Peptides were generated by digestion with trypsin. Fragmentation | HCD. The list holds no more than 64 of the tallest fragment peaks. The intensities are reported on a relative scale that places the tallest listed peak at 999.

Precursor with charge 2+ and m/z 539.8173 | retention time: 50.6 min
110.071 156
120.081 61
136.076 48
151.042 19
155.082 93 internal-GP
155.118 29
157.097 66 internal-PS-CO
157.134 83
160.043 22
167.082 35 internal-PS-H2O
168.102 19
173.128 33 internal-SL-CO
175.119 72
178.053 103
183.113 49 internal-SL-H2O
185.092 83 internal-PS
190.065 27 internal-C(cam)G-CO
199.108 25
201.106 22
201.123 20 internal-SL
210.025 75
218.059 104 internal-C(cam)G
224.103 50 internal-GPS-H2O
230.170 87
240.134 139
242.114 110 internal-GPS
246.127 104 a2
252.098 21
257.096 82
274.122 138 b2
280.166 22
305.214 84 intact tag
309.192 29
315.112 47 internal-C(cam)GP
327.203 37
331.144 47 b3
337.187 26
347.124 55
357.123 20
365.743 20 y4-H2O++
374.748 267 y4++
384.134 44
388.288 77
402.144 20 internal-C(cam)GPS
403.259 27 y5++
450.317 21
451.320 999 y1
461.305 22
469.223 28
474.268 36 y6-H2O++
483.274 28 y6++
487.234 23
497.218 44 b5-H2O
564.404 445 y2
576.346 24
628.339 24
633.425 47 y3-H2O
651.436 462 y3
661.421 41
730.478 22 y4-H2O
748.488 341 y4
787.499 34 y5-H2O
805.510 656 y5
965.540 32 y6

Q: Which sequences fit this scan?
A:
- IC(cam)GPSLK(tmtpro) (99%)

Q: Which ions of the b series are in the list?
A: b2 and b3.

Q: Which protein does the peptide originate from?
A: Flavin-containing monooxygenase 5 (Fmo5, P97872, Mus musculus), residues 247 to 253.

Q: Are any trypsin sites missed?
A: It has none.

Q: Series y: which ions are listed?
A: y1, y2, y3, y4, y5 and y6.